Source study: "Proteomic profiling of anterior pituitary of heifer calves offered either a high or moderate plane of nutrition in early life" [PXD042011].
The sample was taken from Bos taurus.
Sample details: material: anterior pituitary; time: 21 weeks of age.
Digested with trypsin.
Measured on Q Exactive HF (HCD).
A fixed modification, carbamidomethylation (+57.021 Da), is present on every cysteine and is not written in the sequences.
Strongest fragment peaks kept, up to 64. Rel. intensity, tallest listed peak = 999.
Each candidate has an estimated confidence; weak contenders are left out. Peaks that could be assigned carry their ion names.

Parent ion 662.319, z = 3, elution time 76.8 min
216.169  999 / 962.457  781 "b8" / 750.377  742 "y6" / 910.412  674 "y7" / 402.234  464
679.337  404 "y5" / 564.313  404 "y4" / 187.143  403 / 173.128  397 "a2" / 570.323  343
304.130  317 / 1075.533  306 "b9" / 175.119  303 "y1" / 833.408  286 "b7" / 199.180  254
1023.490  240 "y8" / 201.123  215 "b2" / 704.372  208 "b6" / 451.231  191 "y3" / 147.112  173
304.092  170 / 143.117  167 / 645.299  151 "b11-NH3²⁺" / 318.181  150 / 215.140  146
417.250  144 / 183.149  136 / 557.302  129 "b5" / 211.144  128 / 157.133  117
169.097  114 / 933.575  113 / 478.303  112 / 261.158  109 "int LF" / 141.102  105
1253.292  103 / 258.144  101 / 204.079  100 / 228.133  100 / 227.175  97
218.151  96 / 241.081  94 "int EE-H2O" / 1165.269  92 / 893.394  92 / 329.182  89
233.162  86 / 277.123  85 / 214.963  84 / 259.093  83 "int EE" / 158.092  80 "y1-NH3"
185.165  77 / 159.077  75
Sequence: VTRAEFEELCADLFER
ID confidence: near certain, 99%
Chemical formula: C86H133N23O29S; Monoisotopic mass: 1983.9360 Da; Bond coverage: 11 of 15; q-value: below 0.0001; Source protein: Hypoxia up-regulated protein 1 (HYOU1, A0A3Q1MJM1); Taxon: Bos taurus; Measured neutral mass: 1983.935 Da